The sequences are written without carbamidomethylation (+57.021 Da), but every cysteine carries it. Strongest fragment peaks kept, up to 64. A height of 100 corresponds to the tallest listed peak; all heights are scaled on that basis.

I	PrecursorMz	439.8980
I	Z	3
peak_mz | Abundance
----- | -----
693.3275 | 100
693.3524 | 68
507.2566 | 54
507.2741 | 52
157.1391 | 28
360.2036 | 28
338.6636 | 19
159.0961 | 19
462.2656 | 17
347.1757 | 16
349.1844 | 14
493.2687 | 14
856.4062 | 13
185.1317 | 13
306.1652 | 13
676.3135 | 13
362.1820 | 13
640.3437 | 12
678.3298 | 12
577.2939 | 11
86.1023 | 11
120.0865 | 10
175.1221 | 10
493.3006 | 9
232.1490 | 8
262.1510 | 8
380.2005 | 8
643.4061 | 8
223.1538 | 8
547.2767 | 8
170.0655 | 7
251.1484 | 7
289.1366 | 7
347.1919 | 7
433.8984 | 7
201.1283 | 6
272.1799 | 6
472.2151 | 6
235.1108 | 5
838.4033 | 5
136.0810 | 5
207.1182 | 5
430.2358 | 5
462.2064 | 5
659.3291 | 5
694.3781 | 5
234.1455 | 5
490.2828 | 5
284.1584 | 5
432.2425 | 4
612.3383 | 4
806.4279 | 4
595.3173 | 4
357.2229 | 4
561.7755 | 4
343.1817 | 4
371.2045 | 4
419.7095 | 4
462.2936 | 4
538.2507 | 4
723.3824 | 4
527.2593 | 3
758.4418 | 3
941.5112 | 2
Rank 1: HIEIFTDLSSR
Est. probability: 0.99
Other possibilities: none
Molecular formula: C58H92N16O19; Precursor mass error: -0.2 ppm; Matched intensity: 21%; Taxon: Homo sapiens; Measured neutral mass: 1316.672 Da; Stretches of unproven order: H1-I2, E3-I4
Ion assignments: 175.1221 -> y1, 223.1538 -> a2, 251.1484 -> b2, 262.1510 -> y2, 349.1844 -> y3, 362.1820 -> b3-H2O, 371.2045 -> b6++, 419.7095 -> b7-H2O++, 433.8984 -> parent-H2O+++, 462.2656 -> y4, 493.2687 -> b4, 577.2939 -> y5, 640.3437 -> b5, 678.3298 -> y6, 723.3824 -> b6-H2O, 838.4033 -> b7-H2O, 856.4062 -> b7

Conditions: The sample under study is from Homo sapiens. Deep one-shot shotgun proteome profiling of a human induced pluripotent stem cell line using a two-meter monolithic silica C18 capillary column without prefractionation. Measurements were done in triplicate to build a customized protein database; there are no experimental groups. Sample details: strain: induced pluripotent stem cell line 606A1, passage 46; material: cell lysate. The digestion used trypsin. Instrument: TripleTOF 5600.